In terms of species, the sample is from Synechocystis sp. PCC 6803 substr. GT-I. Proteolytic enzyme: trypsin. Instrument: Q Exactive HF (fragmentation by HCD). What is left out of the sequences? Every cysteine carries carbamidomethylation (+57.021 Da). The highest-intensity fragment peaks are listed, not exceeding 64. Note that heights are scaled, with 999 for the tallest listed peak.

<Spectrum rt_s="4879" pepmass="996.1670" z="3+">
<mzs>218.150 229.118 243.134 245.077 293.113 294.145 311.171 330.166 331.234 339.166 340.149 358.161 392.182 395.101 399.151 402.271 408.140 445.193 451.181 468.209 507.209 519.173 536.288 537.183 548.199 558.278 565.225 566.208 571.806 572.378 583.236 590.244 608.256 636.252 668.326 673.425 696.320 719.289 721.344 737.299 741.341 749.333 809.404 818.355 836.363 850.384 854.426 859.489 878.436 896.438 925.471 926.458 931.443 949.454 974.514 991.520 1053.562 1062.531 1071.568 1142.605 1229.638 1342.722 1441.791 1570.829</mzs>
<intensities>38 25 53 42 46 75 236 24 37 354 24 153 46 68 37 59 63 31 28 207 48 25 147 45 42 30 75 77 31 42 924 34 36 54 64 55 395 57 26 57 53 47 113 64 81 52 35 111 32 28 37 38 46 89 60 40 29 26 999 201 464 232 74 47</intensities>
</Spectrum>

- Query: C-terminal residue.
  K = lysine.

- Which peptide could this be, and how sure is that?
  [Gln->pyro-Glu]-QNIEDILSLEDYEVISAPDGETGLALAK
Posterior probability: 0.99
Alternatives: none

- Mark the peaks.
  218.15 y2, 229.12 internal DI, 243.13 internal IE, 245.08 internal ED, 293.11 internal YE, 311.17 a3, 330.17 internal SLE, 331.23 y3, 339.17 b3, 340.15 internal IED-H2O, 358.16 internal IED, 392.18 internal YEV, 399.15 internal PDGE, 402.27 y4, 408.14 internal EDY, 445.19 internal SLED, 451.18 b4-NH3, 468.21 b4, 507.21 internal DYEV, 536.29 y11²⁺, 537.18 internal EDYE, 565.23 b5-H2O, 566.21 b5-NH3, 571.81 y12²⁺, 572.38 y6, 583.24 b5, 668.33 a6, 673.43 y7, 696.32 b6, 809.40 b7, 859.49 y9, 896.44 b8, 974.51 y10, 1053.56 y11-H2O, 1071.57 y11, 1142.61 y12, 1229.64 y13, 1342.72 y14, 1441.79 y15, 1570.83 y16

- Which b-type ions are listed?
  b3, b4, b5, b6, b7 and b8.

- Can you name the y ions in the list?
  y2, y3, y4, y6, y7, y9, y10, y11, y12, y13, y14, y15 and y16.